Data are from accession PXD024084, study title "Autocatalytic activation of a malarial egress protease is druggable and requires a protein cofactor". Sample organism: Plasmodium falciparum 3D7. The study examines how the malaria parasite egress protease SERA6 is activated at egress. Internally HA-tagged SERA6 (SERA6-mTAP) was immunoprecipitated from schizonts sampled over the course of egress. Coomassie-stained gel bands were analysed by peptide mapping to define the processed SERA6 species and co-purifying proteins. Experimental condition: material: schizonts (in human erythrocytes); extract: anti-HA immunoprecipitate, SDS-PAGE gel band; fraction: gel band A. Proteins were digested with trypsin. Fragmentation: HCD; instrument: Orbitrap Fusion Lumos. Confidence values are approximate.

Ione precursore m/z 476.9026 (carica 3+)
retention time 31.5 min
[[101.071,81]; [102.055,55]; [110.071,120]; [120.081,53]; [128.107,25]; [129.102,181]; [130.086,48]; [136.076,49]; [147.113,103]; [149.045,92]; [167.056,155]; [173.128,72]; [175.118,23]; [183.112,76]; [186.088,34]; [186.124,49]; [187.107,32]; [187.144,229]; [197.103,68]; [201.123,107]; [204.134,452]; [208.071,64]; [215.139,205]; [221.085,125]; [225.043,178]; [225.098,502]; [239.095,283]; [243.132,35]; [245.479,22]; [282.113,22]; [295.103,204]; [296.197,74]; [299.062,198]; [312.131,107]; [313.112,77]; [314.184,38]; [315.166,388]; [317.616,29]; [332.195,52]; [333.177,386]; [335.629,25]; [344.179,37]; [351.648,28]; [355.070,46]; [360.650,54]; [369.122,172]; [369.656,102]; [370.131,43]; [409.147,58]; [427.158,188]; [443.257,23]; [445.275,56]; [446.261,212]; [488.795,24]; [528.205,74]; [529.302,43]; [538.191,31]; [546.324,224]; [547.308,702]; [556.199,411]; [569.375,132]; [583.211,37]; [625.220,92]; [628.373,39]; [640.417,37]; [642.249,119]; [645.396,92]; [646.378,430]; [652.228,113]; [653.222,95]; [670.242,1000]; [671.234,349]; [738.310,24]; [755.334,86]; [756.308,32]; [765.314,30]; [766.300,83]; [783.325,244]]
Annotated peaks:
147.113  y1+ +K
204.134  y2+ +G
333.177  y3+ +Q[Deamidated]
446.261  y4+ +L
547.308  y5+ +T
646.378  y6+ +V
225.098  b2+ +SH
312.131  b3+ +S
427.158  b4+ +D
556.199  b5+ +E
670.242  b6+ +N
335.629  b6++
783.325  b7+ +I
129.102  y1-H2O+
130.086  y1-NH3+
186.124  y2-H2O+
187.107  y2-NH3+
315.166  y3-H2O+
529.302  y5-H2O+
409.147  b4-H2O+
538.191  b5-H2O+
652.228  b6-H2O+
653.222  b6-NH3+
765.314  b7-H2O+
766.300  b7-NH3+
197.103  a2+
528.205  a5+
642.249  a6+
755.334  a7+
173.128  internal-VT-CO
183.112  internal-VT-H2O
187.144  internal-TL-CO
201.123  internal-VT
215.139  internal-TL
243.132  internal-LQ[Deamidated]
344.179  internal-TLQ[Deamidated]
102.055  immonium E
110.071  immonium H
Shortlist:
1. SHSDENIVTLQ[Deamidated]GK | probable
Elemental formula: C59H97N17O24
Calculated mass: 1427.6892 Da
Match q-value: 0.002
Protein: Serine-repeat antigen protein 6 (SERA6, Q9TY96)
Residues: 456-468
Residues the ladder does not order: S1-H2